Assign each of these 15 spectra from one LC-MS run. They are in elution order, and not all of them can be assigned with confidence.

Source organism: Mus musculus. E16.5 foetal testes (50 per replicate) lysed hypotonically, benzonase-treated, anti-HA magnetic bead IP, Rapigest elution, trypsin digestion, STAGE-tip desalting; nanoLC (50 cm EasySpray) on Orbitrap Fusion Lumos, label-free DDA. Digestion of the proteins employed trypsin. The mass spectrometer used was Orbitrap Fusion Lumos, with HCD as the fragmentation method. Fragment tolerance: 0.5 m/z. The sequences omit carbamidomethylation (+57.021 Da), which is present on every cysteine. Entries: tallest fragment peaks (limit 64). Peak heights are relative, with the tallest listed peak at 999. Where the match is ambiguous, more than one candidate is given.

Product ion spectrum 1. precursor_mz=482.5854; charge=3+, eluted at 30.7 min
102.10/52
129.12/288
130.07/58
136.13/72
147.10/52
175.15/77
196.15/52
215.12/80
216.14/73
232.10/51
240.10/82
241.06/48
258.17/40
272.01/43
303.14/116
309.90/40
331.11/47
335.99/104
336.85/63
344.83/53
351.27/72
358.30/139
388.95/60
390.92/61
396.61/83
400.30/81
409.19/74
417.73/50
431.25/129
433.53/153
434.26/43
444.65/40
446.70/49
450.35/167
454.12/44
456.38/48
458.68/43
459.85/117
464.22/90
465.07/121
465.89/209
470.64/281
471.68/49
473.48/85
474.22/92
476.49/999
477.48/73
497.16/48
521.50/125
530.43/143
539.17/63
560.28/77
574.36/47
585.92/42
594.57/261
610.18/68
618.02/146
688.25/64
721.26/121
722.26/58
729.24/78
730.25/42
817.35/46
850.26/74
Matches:
* EQKELEQEKAGR as its M+1 isotope [0.99]
Formula: C59H101N19O23
Explained intensity: 46%
Bond coverage: 10 of 11
Residues whose order the peaks leave open: E1-Q2
Peak annotations: 102.10 [a1], 175.15 [y1], 215.12 [y2-17], 232.10 [y2], 240.10 [b2-18], 303.14 [y3], 344.83 [y6(2+)], 358.30 [a3], 396.61 [y10(3+)], 400.30 [y7-18(2+)], 409.19 [y7(2+)], 431.25 [y4], 465.89 [y8(2+)], 476.49 [p-18(3+)], 521.50 [y9-18(2+)], 530.43 [y9(2+)], 560.28 [y5], 594.57 [y10(2+)], 688.25 [y6], 817.35 [y7]

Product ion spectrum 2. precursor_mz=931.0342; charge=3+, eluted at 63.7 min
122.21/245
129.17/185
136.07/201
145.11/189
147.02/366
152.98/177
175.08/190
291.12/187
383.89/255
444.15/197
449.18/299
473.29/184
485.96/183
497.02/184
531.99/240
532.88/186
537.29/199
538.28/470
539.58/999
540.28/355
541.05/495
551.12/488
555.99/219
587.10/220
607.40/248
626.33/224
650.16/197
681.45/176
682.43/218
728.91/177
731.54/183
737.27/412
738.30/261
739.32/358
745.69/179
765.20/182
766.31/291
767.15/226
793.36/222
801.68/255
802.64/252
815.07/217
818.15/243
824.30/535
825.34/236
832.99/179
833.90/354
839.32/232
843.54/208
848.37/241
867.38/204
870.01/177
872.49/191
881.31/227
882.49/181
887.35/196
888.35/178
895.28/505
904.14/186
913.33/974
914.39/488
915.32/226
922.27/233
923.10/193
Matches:
* RYEPYGM(+15.99)YSDDDANSDASSVCSER as its M+1 isotope [0.90]
Formula: C112H164N32O48S2
Explained intensity: 27%
Bond coverage: 9 of 23
Residues whose order the peaks leave open: R1-E3, P4-G6, Y8-D16, C21-E23
Peak annotations: 136.07 [imm(Y)], 175.08 [y1], 449.18 [b3], 551.12 [y4], 650.16 [y5], 737.27 [y6], 766.31 [b6], 824.30 [y7], 825.34 [y7 13C], 895.28 [y8], 913.33 [b7], 914.39 [b7 13C]

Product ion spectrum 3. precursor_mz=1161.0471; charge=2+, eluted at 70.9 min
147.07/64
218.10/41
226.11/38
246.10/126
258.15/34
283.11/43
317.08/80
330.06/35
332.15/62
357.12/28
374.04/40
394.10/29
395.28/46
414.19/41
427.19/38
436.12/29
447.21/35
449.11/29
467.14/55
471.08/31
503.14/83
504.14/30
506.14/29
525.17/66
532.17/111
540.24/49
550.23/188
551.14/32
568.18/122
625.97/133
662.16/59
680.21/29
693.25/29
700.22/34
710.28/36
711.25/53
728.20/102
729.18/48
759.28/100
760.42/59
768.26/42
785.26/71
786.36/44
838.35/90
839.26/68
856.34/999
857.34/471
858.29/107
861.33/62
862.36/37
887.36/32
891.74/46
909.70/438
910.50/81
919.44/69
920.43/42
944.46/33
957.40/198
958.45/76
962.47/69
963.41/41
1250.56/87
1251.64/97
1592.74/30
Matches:
* NMAGEPGAGPSTPPVTPPSQDGQK as its M+1 isotope [0.99]
Formula: C97H154N28O36S
Explained intensity: 67%
Bond coverage: 14 of 23
Residues whose order the peaks leave open: N1-M2, P6-A8, P10-T12, P13-V15, S19-Q20, G22-Q23
Peak annotations: 147.07 [y1], 218.10 [a2], 246.10 [b2], 258.15 [y2-17], 317.08 [b3], 332.15 [y3], 357.12 [b4-17], 374.04 [b4], 447.21 [y4], 503.14 [b5], 504.14 [b5 13C], 625.97 [y12(2+)], 662.16 [y6], 700.22 [a8], 710.28 [b8-18], 711.25 [b8-17], 728.20 [b8], 729.18 [b8 13C], 759.28 [y7], 760.42 [y7 13C], 768.26 [b9-17], 785.26 [b9], 786.36 [b9 13C], 838.35 [y8-18], 856.34 [y8], 857.34 [y8 13C], 909.70 [y19(2+)], 957.40 [y9], 958.45 [y9 13C], 1250.56 [y12], 1592.74 [y16]

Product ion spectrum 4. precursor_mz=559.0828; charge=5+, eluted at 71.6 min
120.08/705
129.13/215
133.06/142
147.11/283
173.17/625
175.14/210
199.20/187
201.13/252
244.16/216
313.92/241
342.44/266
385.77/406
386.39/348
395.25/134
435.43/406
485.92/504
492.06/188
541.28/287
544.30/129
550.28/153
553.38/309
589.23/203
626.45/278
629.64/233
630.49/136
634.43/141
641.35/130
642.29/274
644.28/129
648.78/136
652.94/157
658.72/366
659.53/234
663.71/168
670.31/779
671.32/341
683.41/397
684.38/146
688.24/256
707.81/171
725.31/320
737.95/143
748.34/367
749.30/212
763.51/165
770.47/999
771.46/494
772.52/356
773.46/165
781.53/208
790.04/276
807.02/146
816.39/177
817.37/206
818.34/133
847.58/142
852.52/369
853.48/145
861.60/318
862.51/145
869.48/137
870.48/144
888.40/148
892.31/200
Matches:
* SLRPSEFSSSDHGSSCVTVSGPLLKR as its M+1 isotope [0.99]
Formula: C117H192N36O41S
Explained intensity: 56%
Bond coverage: 13 of 25
Residues whose order the peaks leave open: S1-L2, R3-S5, S8-S14, P22-K25
Peak annotations: 120.08 [imm(F)], 173.17 [a2], 175.14 [y1], 201.13 [b2], 313.92 [y5(2+)], 342.44 [y6(2+)], 385.77 [y7(2+)], 435.43 [y8(2+)], 485.92 [y9(2+)], 541.28 [b5], 626.45 [y5], 642.29 [a6], 658.72 [y19(3+) or y12(2+)], 670.31 [b6], 671.32 [b6 13C], 683.41 [y6], 684.38 [y6 13C], 737.95 [b14(2+)], 770.47 [y7], 771.46 [y7 13C], 781.53 [b15(2+)], 817.37 [b7], 818.34 [b7 13C], 852.52 [b16-18(2+) or y8-17], 861.60 [b16(2+)], 869.48 [y8]

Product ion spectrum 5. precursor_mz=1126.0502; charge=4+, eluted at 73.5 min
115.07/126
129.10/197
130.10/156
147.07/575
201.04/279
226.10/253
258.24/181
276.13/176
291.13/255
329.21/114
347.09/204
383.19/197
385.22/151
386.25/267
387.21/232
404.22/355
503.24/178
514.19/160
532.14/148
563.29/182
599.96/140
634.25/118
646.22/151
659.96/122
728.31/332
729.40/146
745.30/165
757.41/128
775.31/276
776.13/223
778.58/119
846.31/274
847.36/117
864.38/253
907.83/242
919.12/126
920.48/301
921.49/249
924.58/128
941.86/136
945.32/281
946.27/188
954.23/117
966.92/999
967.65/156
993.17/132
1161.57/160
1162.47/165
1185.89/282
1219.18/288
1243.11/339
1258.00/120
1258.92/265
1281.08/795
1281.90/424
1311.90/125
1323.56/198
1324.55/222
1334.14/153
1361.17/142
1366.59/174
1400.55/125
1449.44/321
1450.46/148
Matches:
* AETTEKDAVTEDSPQPPLPSVRDEPVRPDQETQQPQVQEK as its M+2 isotope [0.85]
* something unlisted [0.15]
Formula: C189H304N54O73
Explained intensity: 46%
Bond coverage: 14 of 39
Residues whose order the peaks leave open: A1-E2, T3-E5, T10-D12, S13-Q15, P16-E24, P25-Q34, P35-Q36
Peak annotations: 129.10 [y1-18], 147.07 [y1], 201.04 [b2], 276.13 [y2], 385.22 [b4-18], 404.22 [y3], 503.24 [y4], 514.19 [b5-18], 532.14 [b5], 646.22 [b12(2+)], 728.31 [y6], 729.40 [y6 13C], 775.31 [b7], 846.31 [b8], 847.36 [b8 13C], 945.32 [b9], 946.27 [b9 13C], 954.23 [y16(2+)], 966.92 [y25(3+)], 1185.89 [y31(3+)], 1281.08 [y34(3+)], 1323.56 [y35(3+)], 1449.44 [y25(2+)]

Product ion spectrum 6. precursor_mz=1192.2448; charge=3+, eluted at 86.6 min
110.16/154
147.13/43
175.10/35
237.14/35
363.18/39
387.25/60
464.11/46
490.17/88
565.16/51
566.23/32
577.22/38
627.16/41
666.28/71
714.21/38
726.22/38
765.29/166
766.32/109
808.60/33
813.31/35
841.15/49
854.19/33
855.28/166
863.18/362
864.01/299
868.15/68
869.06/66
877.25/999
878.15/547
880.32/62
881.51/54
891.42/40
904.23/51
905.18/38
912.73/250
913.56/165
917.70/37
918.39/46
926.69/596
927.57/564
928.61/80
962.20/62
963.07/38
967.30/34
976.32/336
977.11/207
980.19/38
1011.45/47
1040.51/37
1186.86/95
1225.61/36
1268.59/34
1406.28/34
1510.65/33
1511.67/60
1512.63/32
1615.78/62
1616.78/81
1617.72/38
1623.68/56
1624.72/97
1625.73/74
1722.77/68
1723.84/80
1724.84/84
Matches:
* TERPVNSAALSPNYDHVVLGGGQEAMDVTTTSTR as its M+1 isotope [0.40]
* TERPVN(+0.98)SAALSPNYDHVVLGGGQEAMDVTTTSTR [0.30]
* TERPVNSAALSPN(+0.98)YDHVVLGGGQEAMDVTTTSTR [0.05]
* something unlisted [0.25]
Peak annotations for the leading candidate: 110.16 [imm(H)], 175.10 [y1], 363.18 [y3], 387.25 [b3], 464.11 [y4], 666.28 [y6], 765.29 [y7], 808.60 [b15(2+)], 855.28 [b8 or b25(3+)], 877.25 [b16(2+)], 880.32 [y8], 926.69 [b17(2+)], 976.32 [b18(2+)], 980.19 [y19(2+)], 1011.45 [y9], 1510.65 [y15], 1615.78 [b15], 1623.68 [y16], 1722.77 [y17], 1723.84 [y17 13C]

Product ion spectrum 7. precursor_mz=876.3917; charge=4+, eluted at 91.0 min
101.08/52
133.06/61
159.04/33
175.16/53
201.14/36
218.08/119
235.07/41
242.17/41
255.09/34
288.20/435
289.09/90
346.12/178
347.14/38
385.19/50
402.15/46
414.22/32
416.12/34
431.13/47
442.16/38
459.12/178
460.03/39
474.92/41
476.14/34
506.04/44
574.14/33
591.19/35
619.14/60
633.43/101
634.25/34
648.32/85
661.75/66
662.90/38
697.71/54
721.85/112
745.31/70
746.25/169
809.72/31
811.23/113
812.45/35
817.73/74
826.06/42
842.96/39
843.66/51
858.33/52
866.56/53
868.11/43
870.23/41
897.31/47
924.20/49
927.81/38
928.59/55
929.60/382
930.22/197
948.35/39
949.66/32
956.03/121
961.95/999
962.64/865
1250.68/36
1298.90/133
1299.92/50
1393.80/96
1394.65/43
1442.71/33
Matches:
* GCQLCPPYGSEGFREICPAGPGYHYSASDLR as its M+1 isotope [0.99]
Formula: C151H221N43O48S3
Explained intensity: 50%
Bond coverage: 13 of 30
Residues whose order the peaks leave open: G1-C2, P7-I16, C17-A19, P21-Y23, S26-D29
Peak annotations: 175.16 [y1], 218.08 [b2], 288.20 [y2], 346.12 [b3], 385.19 [y3-18], 442.16 [b4-17], 459.12 [b4], 460.03 [b4 13C], 474.92 [y8(2+)], 591.19 [a5], 619.14 [b5], 633.43 [y11(2+)], 648.32 [y6], 661.75 [y12(2+)], 811.23 [y7], 826.06 [y15(2+)], 929.60 [y25(3+)], 956.03 [y26-18(3+)], 961.95 [y26(3+)], 1393.80 [y25(2+)]

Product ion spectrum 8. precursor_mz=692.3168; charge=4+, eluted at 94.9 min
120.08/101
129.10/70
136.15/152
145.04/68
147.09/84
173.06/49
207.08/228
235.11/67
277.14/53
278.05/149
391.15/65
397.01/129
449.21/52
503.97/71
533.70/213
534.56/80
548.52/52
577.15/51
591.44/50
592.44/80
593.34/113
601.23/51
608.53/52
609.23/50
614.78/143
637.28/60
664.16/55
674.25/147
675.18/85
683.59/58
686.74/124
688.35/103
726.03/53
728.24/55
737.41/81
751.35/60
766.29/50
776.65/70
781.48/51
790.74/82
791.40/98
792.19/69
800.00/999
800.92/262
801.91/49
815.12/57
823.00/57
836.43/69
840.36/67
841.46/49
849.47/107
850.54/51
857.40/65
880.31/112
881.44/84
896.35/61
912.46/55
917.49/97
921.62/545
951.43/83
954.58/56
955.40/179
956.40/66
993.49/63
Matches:
* TAFEYLDDIVPENYTHEGSQGHSR as its M+1 isotope [0.90]
Formula: C120H173N33O43
Explained intensity: 35%
Bond coverage: 9 of 23
Residues whose order the peaks leave open: T1-A2, F3-E4, Y5-D8, N13-H16, G18-R24
Peak annotations: 120.08 [imm(F)], 136.15 [imm(Y)], 145.04 [a2], 173.06 [b2], 449.21 [b4], 533.70 [y14(3+)], 686.74 [y12(2+)], 688.35 [b12-18(2+)], 728.24 [y7], 751.35 [y13(2+)], 800.00 [y14(2+)], 849.47 [y15(2+)], 857.40 [y8], 955.40 [b8], 956.40 [b8 13C]

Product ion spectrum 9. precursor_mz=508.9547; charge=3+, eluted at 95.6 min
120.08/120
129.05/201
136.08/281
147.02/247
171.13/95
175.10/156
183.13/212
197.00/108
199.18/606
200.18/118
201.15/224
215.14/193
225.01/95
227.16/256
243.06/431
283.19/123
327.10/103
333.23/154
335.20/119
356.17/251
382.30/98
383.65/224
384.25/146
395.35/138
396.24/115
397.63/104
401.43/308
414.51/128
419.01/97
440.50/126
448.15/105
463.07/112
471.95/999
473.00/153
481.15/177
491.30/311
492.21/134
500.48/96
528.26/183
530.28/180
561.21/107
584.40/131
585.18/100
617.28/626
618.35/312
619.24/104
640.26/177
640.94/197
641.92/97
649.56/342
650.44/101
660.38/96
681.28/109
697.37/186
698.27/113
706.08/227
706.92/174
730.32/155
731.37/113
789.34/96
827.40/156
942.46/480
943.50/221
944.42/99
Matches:
* YYKEIPLSEILR as its M+1 isotope [0.99]
Formula: C72H114N16O20
Explained intensity: 24%
Bond coverage: 8 of 11
Residues whose order the peaks leave open: K3-E4
Peak annotations: 136.08 [imm(Y)], 175.10 [y1], 327.10 [b2], 384.25 [y3-17], 397.63 [b6(2+)], 401.43 [y3], 414.51 [y7(2+)], 530.28 [y4], 584.40 [b4], 617.28 [y5], 618.35 [y5 13C], 697.37 [b5], 730.32 [y6], 827.40 [y7]

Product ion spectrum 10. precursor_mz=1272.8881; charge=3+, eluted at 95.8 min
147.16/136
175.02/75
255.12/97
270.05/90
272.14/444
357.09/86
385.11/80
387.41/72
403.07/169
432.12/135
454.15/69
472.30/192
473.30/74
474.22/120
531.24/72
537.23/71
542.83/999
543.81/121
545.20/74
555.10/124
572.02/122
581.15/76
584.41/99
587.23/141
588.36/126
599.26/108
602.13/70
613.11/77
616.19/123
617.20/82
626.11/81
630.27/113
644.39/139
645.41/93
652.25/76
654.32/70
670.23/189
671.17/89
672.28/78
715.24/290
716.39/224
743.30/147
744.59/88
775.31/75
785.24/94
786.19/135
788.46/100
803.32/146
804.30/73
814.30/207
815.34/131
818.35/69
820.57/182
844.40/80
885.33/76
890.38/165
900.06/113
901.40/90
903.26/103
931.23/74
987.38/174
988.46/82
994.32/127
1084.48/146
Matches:
* VVAACELAPGESALDDCAPSGDSQSDEPPSSEDSLPR as its M+1 isotope [0.90]
Formula: C154H243N43O66S2
Explained intensity: 43%
Bond coverage: 13 of 36
Residues whose order the peaks leave open: V1-A3, A4-E6, P9-E27, S31-E32
Peak annotations: 175.02 [y1], 255.12 [y2-17], 270.05 [b3], 272.14 [y2], 385.11 [y3], 454.15 [y4-18], 472.30 [y4], 473.30 [y4 13C], 542.83 [y10(2+)], 587.23 [y5], 630.27 [b6], 743.30 [b7], 803.32 [y7], 804.30 [y7 13C], 814.30 [b8], 815.34 [b8 13C], 890.38 [y8], 987.38 [y9], 988.46 [y9 13C], 1084.48 [y10]

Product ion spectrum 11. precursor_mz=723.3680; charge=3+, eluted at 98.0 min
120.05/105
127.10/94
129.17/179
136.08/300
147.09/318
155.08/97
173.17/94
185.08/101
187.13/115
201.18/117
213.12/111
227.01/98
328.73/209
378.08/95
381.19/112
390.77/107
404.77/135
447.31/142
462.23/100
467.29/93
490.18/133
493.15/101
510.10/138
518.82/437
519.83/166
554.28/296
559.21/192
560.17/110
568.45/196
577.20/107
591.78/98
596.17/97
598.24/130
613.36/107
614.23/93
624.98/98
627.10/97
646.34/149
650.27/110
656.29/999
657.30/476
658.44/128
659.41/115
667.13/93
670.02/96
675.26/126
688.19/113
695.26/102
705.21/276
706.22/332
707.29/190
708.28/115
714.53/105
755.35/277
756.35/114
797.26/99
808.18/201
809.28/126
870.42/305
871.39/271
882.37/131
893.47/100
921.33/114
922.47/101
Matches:
* GPN(+0.98)GRDPLLDVYDVPPSVEK [0.90]
Formula: C96H150N24O33
Explained intensity: 44%
Bond coverage: 12 of 19
Residues whose order the peaks leave open: G1-P2, N3-D6, L9-D10, S17-E19
Peak annotations: 136.08 [imm(Y)], 147.09 [y1], 155.08 [b2], 328.73 [y6(2+)], 404.77 [b8(2+)], 462.23 [y4], 518.82 [b10(2+)], 559.21 [y5], 568.45 [b11(2+)], 598.24 [b6], 650.27 [b12(2+)], 656.29 [y6], 657.30 [y6 13C], 695.26 [b7], 755.35 [y7], 756.35 [y7 13C], 870.42 [y8], 893.47 [a9], 921.33 [b9 or y16(2+)]

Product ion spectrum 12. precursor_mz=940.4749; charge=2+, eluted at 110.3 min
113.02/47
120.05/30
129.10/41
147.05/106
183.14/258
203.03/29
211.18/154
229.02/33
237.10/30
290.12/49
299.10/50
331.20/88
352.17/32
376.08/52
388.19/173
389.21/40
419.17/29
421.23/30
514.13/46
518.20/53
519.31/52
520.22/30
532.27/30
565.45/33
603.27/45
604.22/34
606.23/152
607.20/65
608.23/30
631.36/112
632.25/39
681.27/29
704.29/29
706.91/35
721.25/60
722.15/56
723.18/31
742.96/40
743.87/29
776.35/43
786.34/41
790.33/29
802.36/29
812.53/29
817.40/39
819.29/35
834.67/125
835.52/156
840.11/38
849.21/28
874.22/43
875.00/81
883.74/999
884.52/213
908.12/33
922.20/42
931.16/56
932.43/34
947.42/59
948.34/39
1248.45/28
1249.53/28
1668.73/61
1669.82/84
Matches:
* LPPSHVWDLLDSMGPSK as its M+1 isotope [0.99]
Formula: C85H131N21O25S
Explained intensity: 62%
Bond coverage: 13 of 16
Residues whose order the peaks leave open: S12-M13, P15-S16
Peak annotations: 129.10 [y1-18], 147.05 [y1], 183.14 [a2], 211.18 [b2], 290.12 [b3-18], 331.20 [y3], 388.19 [y4], 389.21 [y4 13C], 532.27 [b5], 603.27 [a6], 606.23 [y6], 607.20 [y6 13C], 631.36 [b6], 632.25 [b6 13C], 704.29 [y7-17], 721.25 [y7], 742.96 [y13(2+)], 786.34 [y14(2+)], 817.40 [b7], 834.67 [y15(2+)], 883.74 [y16(2+)], 932.43 [b8], 947.42 [y9], 948.34 [y9 13C], 1248.45 [y11], 1668.73 [y15]

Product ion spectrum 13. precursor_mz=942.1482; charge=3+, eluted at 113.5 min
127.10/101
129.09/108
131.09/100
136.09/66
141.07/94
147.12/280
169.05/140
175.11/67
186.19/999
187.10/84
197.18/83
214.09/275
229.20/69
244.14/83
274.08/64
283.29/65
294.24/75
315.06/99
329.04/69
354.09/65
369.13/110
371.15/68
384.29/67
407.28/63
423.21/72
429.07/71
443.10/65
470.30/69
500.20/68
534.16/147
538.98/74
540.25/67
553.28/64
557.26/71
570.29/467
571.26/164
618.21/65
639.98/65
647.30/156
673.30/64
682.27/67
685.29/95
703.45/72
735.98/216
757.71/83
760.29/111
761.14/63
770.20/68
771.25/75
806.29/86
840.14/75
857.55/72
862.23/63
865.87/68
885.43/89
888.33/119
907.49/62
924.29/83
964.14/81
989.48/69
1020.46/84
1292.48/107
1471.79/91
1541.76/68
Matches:
* NAENQQVNNDSYLVSKQELLELFK as its M+1 isotope [0.90]
Formula: C123H195N33O43
Explained intensity: 32%
Bond coverage: 9 of 23
Residues whose order the peaks leave open: N1-A2, N8-E21
Peak annotations: 129.09 [y1-18], 136.09 [imm(Y)], 147.12 [y1], 169.05 [b2-17], 186.19 [b2], 294.24 [y2], 315.06 [b3], 407.28 [y3], 429.07 [b4], 540.25 [b5-17], 557.26 [b5], 685.29 [b6], 840.14 [y14-18(2+)], 1020.46 [y17(2+)]

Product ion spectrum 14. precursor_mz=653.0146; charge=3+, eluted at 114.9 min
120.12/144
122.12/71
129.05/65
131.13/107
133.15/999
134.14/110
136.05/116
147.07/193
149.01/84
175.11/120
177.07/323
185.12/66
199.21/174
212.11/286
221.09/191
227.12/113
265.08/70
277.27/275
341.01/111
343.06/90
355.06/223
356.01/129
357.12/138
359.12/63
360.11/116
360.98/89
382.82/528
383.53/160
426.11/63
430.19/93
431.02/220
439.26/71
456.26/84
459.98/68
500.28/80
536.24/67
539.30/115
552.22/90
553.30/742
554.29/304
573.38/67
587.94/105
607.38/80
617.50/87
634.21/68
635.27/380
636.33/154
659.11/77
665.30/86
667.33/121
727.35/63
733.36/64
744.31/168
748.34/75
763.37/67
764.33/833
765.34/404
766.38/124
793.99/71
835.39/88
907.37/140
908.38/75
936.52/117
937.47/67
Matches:
* LLECLDYLTAPNPPAIR as its M+1 isotope [0.99]
Formula: C88H142N22O26S
Explained intensity: 45%
Bond coverage: 11 of 16
Residues whose order the peaks leave open: E3-D6, A15-I16
Peak annotations: 136.05 [imm(Y)], 175.11 [y1], 199.21 [a2], 227.12 [b2], 277.27 [y5(2+)], 359.12 [y3], 382.82 [y7(2+)], 439.26 [y4-17], 456.26 [y4], 536.24 [y5-17], 552.22 [b9-18(2+)], 553.30 [y5], 554.29 [y5 13C], 587.94 [b10-18(2+)], 667.33 [y6], 744.31 [b6], 764.33 [y7], 765.34 [y7 13C], 835.39 [y8], 907.37 [b7], 908.38 [b7 13C], 936.52 [y9], 937.47 [y9 13C]

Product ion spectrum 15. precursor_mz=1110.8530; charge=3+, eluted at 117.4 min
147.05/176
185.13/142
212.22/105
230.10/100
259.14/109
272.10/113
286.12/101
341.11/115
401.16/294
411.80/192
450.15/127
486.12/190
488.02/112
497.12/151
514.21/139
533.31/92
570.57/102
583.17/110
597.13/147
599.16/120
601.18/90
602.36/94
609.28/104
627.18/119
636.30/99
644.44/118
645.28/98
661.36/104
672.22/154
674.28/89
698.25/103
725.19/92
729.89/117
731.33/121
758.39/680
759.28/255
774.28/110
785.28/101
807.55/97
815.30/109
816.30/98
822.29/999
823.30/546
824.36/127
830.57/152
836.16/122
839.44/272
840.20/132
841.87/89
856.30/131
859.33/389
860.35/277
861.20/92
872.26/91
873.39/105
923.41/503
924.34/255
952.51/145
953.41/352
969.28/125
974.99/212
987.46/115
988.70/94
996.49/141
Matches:
* IASSSSENNFLSGSPSSPMGDILQTPQFQM(+15.99)R as its M+1 isotope [0.90]
Formula: C140H221N39O51S2
Explained intensity: 41%
Bond coverage: 9 of 30
Residues whose order the peaks leave open: I1-A2, E7-S14, P15-Q24, Q29-R31
Peak annotations: 185.13 [b2], 272.10 [b3], 341.11 [b4-18], 411.80 [y6(2+)], 450.15 [y3], 533.31 [b6], 597.13 [y4], 725.19 [y5], 758.39 [b8-18], 759.28 [b8-18 13C], 822.29 [y6], 823.30 [y6 13C], 872.26 [b9-18], 923.41 [y7], 924.34 [y7 13C], 974.99 [y17(2+)]